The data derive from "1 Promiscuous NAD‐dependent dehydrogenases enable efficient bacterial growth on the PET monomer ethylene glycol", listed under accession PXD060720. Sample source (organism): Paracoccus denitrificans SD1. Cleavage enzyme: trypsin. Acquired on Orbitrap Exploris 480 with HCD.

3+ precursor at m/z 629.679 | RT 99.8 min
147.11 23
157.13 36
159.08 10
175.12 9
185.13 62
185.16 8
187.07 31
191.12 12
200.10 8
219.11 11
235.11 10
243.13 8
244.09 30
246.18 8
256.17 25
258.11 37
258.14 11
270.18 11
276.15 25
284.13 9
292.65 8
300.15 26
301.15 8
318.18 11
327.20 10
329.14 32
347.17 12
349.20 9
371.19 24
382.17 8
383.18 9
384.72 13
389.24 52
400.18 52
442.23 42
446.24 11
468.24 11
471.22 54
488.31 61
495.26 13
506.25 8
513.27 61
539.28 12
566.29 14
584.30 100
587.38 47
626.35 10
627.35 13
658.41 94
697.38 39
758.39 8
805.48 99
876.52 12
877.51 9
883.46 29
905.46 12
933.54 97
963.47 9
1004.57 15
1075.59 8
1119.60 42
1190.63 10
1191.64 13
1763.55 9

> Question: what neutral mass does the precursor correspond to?
The calculation (m/z − 1.00728) × 3 returns 1886.015 Da.

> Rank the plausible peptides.
IAADAAALADAGAFAVVLEK
Reliability: 99%
Other possibilities: none found

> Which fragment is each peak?
mz,ion
147.11,y1
157.13,a2
159.08,int. AD-CO
185.13,b2
187.07,int. AD
191.12,int. AF-CO
200.10,int. AGA
219.11,int. AF
243.13,int. LE
244.09,int. DAG
256.17,b3
258.11,int. AAD
258.14,y2-H2O
270.18,int. AVV
276.15,y2
300.15,int. LAD
318.18,int. FAV
327.20,int. AAAL
329.14,int. AADA
347.17,int. AGAF
371.19,b4
389.24,y3
442.23,b5
488.31,y4
495.26,b6-H2O
513.27,b6
566.29,b7-H2O
584.30,b7
587.38,y5
658.41,y6
697.38,b8
805.48,y7
876.52,y8
883.46,b10
933.54,y9
1004.57,y10
1119.60,y11
1190.63,y12

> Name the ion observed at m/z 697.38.
The m/z 697.38 peak is b8, meaning the first 8 residues (IAADAAAL), charge 1+.

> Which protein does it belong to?
3-methyl-2-oxobutanoate hydroxymethyltransferase (panB, A1B2L0), residues 170 to 189.

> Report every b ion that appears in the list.
b2, b3, b4, b5, b6, b7, b8 and b10.